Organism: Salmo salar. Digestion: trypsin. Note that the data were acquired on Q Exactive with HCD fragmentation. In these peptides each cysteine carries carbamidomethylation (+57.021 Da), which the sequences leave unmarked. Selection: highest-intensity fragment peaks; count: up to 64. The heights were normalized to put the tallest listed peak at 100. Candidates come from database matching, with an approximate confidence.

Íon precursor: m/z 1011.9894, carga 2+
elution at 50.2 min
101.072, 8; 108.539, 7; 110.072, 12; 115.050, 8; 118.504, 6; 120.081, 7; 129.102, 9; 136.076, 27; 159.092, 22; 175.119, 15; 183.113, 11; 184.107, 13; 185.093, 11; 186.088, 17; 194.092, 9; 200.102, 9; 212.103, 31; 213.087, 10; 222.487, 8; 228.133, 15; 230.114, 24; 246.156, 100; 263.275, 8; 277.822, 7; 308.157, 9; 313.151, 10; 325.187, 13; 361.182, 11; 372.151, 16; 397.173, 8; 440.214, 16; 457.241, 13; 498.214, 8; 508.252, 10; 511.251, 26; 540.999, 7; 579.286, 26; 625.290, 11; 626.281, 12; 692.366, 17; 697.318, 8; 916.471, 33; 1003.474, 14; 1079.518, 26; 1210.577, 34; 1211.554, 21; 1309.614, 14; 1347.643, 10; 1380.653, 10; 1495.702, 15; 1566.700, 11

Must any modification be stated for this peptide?
No reportable modification.

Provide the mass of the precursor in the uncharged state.
From (m/z − 1.00728) × 2 we get 2021.964 Da.

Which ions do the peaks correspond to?
  175.119 y1 +R
  246.156 y2 +A
  361.182 y3 +D
  508.252 y4 +F
  579.286 y5 +A
  692.366 y6 +I
  916.471 y8 +SH
  1079.518 y9 +Y
  1210.577 y10 +M
  1309.614 y11 +V
  1380.653 y12 +A
  1495.702 y13 +D
  230.114 b2 +QT
  457.241 b4 +IN
  212.103 b2-H2O
  213.087 b2-NH3
  325.187 b3-H2O
  440.214 b4-NH3
  511.251 b5-NH3
  625.290 b6-H2O
  626.281 b6-NH3
  697.318 b7-NH3
  101.072 a1
  1003.474 precursor-NH3²⁺
  186.088 int NA
  228.133 int IN
  372.151 int NADA
  110.072 H immonium
  120.081 F immonium
  136.076 Y immonium

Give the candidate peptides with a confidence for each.
QTINADAVMYSHIAFDAR
P(correct): 99%
Alternatives: none

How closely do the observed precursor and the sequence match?
Using the theoretical m/z of 1011.9887, one obtains an error of +0.7 ppm.

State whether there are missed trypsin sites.
None.

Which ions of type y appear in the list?
y1, y2, y3, y4, y5, y6, y8, y9, y10, y11, y12 and y13.

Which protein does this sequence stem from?
Apolipoprotein B-100 isoform X1 (apobb.1, A0A1S3M8X5), residues 2810 to 2827 (not unique: other genes encoding it, 1).